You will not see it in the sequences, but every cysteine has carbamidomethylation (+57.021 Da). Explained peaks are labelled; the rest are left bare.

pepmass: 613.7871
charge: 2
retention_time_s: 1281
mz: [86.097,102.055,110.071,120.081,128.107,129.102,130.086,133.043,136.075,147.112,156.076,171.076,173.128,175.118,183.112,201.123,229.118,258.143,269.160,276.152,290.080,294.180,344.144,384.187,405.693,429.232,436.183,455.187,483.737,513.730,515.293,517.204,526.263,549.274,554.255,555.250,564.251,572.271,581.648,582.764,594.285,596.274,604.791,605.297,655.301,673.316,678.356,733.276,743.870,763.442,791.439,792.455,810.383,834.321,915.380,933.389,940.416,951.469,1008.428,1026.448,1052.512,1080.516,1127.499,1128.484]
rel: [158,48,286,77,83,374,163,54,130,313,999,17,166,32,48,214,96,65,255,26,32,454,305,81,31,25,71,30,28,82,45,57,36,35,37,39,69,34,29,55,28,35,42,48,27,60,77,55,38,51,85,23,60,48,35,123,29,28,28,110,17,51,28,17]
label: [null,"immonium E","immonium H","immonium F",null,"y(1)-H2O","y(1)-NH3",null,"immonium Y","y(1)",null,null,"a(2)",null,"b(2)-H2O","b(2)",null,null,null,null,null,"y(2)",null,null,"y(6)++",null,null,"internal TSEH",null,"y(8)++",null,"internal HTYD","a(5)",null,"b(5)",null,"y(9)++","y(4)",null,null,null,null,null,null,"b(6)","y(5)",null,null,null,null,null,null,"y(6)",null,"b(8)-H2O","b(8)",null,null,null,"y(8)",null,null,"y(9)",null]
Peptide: VTSEHTYDFK - 99%
PTMs: none; Calculated monoisotopic mass: 1225.5615 Da; Matched intensity: 49%; Backbone bonds with an ion: 7 of 9; Protein: Ribonucleoside-diphosphate reductase large subunit (RRM1, P23921); Position in protein: 455-464; Observed mass: 1225.560 Da; Order taken from the database: S3-E4, Y7-D8

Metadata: Material from Homo sapiens was analysed. The sample: strain: K562; treatment: none (nuclear proteome); extract: nuclear extract, FASP digest; method: label-free, SAX fractionation; fraction: SAX pH 6. Fragmentation was carried out by HCD.